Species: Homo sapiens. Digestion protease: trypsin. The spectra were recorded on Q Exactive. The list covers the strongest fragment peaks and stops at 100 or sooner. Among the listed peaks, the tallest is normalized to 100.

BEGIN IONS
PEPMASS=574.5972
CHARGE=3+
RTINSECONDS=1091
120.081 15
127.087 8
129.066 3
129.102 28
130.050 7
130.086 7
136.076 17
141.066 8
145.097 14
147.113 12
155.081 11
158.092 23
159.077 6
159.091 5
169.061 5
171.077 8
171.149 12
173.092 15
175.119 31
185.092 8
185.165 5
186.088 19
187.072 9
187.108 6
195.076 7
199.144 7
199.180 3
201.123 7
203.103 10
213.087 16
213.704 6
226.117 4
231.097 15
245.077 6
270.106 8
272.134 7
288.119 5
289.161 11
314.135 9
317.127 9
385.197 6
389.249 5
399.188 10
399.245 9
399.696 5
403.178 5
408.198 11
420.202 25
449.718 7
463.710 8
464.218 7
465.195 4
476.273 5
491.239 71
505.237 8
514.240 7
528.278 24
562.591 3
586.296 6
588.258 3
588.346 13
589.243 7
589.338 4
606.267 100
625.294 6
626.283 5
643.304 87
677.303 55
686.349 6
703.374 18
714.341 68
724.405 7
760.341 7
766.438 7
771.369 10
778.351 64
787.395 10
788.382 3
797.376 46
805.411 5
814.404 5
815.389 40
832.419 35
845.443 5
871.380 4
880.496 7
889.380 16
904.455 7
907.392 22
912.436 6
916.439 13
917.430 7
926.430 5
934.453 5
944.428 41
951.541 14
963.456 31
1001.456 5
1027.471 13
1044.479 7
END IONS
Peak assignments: y5 = 606.267, b5 = 643.304, y4 = 491.239, b6 = 714.341, y7 = 778.351, y6 = 677.303, b7-18 = 797.376, b8 = 944.428, b7 = 815.389, y1 = 175.119, y3 = 420.202, b4 = 528.278, y1-17 = 158.092, y8 = 907.392, TE-18 internal = 213.087, y8-18 = 889.380, TE internal = 231.097, AT internal = 173.092, AT-28 internal = 145.097, b9-18 = 1027.471, a8 = 916.439, y2 = 289.161, AT-18 internal = 155.081, b7^2 = 408.198, a7 = 787.395, TE-28 internal = 203.103, b7-18^2 = 399.188, DA internal = 187.072, AMN internal = 317.127, DAT-18 internal = 270.106, b8-18^2 = 463.710, y7-18 = 760.341, y5-17 = 589.243, y2-17 = 272.134, b9-18^2 = 514.240, DA-28 internal = 159.077, b5-18 = 625.294, a6 = 686.349, ED internal = 245.077, b5-17 = 626.283, DAT internal = 288.119, y3-17 = 403.178, y5-18 = 588.258
Call: RELEDATETADAMNR (secure)
Mods: none | Chemical formula: C67H112N22O29S | Monoisotopic mass: 1720.7686 Da | Error: +0.7 ppm | Matched intensity: 66% | Cleavages seen: 11 of 14 | Taxon: Homo sapiens | Precursor neutral mass: 1720.770 Da | Termini: one end was not made by the enzyme | Residues the ladder does not order: R1-E4